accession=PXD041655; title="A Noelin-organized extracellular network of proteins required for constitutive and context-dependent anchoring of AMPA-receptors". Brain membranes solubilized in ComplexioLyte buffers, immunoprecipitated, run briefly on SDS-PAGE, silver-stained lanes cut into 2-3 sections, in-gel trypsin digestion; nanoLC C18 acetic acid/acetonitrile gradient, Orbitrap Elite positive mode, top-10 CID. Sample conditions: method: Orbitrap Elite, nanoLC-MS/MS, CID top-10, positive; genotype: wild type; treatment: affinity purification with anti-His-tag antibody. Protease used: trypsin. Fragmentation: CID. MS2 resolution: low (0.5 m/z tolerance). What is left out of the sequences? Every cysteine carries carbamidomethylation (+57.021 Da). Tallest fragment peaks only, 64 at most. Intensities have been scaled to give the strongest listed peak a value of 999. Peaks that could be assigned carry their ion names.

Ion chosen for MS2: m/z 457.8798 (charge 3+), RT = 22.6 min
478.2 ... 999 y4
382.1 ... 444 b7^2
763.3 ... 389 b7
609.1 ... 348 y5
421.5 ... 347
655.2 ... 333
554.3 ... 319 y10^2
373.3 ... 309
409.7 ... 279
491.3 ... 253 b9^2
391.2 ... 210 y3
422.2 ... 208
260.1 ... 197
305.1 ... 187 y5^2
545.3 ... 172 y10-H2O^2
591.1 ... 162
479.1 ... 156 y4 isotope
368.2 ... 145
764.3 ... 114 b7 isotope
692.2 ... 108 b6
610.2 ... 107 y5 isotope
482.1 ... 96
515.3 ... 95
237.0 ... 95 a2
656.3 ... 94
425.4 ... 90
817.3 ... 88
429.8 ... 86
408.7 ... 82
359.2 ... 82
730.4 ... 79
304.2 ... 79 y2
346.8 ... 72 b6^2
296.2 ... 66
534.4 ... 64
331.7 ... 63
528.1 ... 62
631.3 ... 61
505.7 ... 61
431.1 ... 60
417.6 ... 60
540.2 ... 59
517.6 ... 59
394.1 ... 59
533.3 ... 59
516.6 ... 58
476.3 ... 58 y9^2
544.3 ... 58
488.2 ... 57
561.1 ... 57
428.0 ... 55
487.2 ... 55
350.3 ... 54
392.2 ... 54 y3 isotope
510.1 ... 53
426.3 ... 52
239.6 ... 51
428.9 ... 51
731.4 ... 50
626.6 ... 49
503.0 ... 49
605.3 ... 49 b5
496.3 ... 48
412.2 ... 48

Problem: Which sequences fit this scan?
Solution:
1. TYRPSSAMSSER (prob. 99%)